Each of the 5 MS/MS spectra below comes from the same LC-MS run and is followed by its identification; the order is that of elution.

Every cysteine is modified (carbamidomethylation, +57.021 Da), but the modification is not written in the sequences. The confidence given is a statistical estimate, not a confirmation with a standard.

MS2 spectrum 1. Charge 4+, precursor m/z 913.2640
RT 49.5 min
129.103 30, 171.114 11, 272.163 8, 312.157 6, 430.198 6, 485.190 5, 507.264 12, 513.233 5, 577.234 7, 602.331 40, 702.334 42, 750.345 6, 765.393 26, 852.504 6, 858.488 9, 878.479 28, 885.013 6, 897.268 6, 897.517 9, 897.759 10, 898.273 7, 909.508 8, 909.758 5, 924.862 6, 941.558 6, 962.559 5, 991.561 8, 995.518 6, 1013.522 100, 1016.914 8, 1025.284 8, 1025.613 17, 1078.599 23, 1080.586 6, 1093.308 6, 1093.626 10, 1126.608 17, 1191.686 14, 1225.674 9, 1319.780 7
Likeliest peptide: DEKGM[+15.9949]PVTARVVFVFGPDKKLKLSILYPATTGR
Probability: 90%
Next best: nothing close
PTMs: oxidation on M5; Formula: C167H273N43O46S; Monoisotopic mass: 3649.0066 Da; Protein match: Peroxiredoxin-6 (PRDX6, P30041); Taxon: Homo sapiens
Peaks accounted for: 272.163 (VTA internal), 430.198 (b4), 513.233 (b5-CH4SO), 577.234 (b5), 602.331 (y6), 765.393 (y7), 878.479 (y8), 897.268 (precursor-CH4SO++++), 897.517 (precursor-CH4SO++++ M+1), 924.862 (b25+++), 962.559 (b26+++), 991.561 (y9), 1016.914 (b27+++), 1025.284 (y28+++), 1025.613 (y28+++ M+1), 1078.599 (y10), 1093.308 (y30+++), 1191.686 (y11), 1319.780 (y12)

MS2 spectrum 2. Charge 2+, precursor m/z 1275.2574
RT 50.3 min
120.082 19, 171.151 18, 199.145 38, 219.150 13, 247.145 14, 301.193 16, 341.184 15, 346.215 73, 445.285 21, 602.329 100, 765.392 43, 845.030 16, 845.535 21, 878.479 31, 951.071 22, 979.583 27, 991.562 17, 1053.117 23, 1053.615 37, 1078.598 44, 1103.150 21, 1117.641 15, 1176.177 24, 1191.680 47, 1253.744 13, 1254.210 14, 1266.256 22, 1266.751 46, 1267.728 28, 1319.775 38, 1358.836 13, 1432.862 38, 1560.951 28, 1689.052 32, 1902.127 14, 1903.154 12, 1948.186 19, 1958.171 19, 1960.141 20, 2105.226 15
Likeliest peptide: VVFVFGPDKKLKLSILYPATTGR
Probability: 99%
Next best: nothing close
PTMs: none; Formula: C122H197N29O30; Monoisotopic mass: 2548.4781 Da; Protein match: Peroxiredoxin-6 (PRDX6, P30041); Taxon: Homo sapiens
Peaks accounted for: 120.082 (immonium F), 171.151 (a2), 199.145 (b2), 219.150 (VF-CO internal), 247.145 (VF internal), 341.184 (PDK internal), 346.215 (b3), 445.285 (b4), 602.329 (y6), 765.392 (y7), 845.030 (y15++), 845.535 (y15++ M+1), 878.479 (y8), 951.071 (y17++), 979.583 (y18++), 991.562 (y9), 1053.117 (y19++), 1053.615 (y19++ M+1), 1078.598 (y10), 1117.641 (b10), 1176.177 (y21++), 1191.680 (y11), 1266.256 (precursor-H2O++), 1266.751 (precursor-NH3++), 1319.775 (y12), 1358.836 (b12), 1432.862 (y13), 1560.951 (y14), 1689.052 (y15), 1948.186 (b17), 1958.171 (y18), 2105.226 (y19)

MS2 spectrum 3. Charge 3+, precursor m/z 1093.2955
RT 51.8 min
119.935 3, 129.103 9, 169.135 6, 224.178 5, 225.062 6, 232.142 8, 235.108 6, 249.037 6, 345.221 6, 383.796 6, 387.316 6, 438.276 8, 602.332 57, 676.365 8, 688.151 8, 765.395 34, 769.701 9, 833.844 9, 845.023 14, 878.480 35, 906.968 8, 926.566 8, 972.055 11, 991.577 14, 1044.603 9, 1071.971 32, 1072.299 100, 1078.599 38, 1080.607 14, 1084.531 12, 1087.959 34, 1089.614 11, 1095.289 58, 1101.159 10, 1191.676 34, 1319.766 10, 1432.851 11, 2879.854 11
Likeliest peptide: GM[+15.9949]PVTARVVFVFGPDKKLKLSILYPATTGR
Probability: 90%
Next best: nothing close
PTMs: oxidation on M2; Formula: C152H249N39O39S; Monoisotopic mass: 3276.8421 Da; Protein match: Peroxiredoxin-6 (PRDX6, P30041); Taxon: Homo sapiens
Peaks accounted for: 232.142 (y2), 602.332 (y6), 765.395 (y7), 845.023 (y15++), 878.480 (y8), 991.577 (y9), 1044.603 (y19-NH3++), 1078.599 (y10), 1191.676 (y11), 1319.766 (y12), 1432.851 (y13)

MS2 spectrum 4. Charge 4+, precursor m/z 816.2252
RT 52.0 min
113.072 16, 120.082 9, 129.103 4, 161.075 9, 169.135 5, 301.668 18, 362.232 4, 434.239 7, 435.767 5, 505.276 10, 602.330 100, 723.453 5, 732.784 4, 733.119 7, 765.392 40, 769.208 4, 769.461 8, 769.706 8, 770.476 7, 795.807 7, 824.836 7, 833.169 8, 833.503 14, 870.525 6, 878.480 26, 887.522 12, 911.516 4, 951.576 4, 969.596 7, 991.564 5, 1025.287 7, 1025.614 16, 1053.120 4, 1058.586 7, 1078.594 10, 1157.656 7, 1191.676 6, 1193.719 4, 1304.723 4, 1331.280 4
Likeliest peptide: GMPVTARVVFVFGPDKKLKLSILYPATTGR
Probability: 90%
Next best: nothing close
PTMs: none; Formula: C152H249N39O38S; Monoisotopic mass: 3260.8471 Da; Protein match: Peroxiredoxin-6 (PRDX6, P30041); Taxon: Homo sapiens
Peaks accounted for: 120.082 (immonium F), 161.075 (a2), 301.668 (y6++), 434.239 (y4), 505.276 (y5), 602.330 (y6), 765.392 (y7), 769.208 (y28++++), 769.461 (y28++++ M+1), 769.706 (y28++++ M+2), 833.169 (b23+++), 833.503 (b23+++ M+1), 878.480 (y8), 887.522 (b24+++), 911.516 (b9), 991.564 (y9), 1025.287 (y28+++), 1025.614 (y28+++ M+1), 1053.120 (y19++), 1058.586 (b10), 1078.594 (y10), 1157.656 (b11), 1191.676 (y11), 1304.723 (b12)

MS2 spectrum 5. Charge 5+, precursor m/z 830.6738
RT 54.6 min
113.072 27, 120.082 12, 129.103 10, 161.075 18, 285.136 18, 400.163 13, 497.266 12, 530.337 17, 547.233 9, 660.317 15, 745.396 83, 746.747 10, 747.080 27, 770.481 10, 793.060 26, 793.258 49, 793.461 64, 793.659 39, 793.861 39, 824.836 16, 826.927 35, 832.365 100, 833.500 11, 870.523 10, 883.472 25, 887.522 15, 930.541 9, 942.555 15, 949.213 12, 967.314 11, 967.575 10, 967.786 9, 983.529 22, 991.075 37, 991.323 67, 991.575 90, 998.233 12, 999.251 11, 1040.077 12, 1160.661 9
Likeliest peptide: GMPVTARVVFVFGPDKKLKLSILYPATTGRNFDEILR
Probability: 90%
Next best: nothing close
PTMs: none; Formula: C192H310N50O50S; Monoisotopic mass: 4148.2973 Da; Protein match: Peroxiredoxin-6 (PRDX6, P30041); Taxon: Homo sapiens
Peaks accounted for: 120.082 (immonium F), 161.075 (a2), 497.266 (y13+++), 530.337 (y4), 745.396 (y13++), 793.060 (y35^5), 793.258 (y35^5 M+1), 793.461 (y35^5 M+2), 793.659 (y35^5 M+3), 826.927 (y14++), 883.472 (y15++), 887.522 (b24+++), 949.213 (y25+++), 983.529 (y17++), 998.233 (y26+++), 1040.077 (y18++), 1160.661 (y20++)

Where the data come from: The specimen is from Homo sapiens. Protease: trypsin. The technique used to fragment the peptides was HCD.